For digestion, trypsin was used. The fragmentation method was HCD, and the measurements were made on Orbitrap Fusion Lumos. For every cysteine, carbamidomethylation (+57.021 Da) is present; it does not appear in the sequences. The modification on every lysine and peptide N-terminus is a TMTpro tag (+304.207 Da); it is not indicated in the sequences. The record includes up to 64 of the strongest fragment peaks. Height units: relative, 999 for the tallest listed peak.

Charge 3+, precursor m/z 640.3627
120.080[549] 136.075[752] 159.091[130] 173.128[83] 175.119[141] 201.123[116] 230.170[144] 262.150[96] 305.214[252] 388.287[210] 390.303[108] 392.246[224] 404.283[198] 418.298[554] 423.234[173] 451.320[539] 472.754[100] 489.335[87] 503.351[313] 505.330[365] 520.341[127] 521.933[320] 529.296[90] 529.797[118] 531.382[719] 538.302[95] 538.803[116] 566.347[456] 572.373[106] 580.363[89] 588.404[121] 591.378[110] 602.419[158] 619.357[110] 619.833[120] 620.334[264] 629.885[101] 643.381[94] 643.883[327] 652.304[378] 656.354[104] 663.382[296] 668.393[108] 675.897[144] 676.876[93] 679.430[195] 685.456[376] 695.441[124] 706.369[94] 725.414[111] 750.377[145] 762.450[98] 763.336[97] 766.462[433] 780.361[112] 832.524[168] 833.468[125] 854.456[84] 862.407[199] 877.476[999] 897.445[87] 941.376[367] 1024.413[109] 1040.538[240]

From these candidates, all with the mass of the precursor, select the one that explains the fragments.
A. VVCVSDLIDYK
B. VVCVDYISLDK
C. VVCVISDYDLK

B, i.e. VVCVDYISLDK. How many b and y ions match? 5 for A, 10 for B and 6 for C.

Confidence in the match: very strong
Peak labels:
136.075 → imm. Y
305.214 → whole tag
404.283 → b1
451.320 → y1
503.351 → b2
566.347 → y2
663.382 → b3
679.430 → y3
762.450 → b4
766.462 → y4
877.476 → b5
1040.538 → b6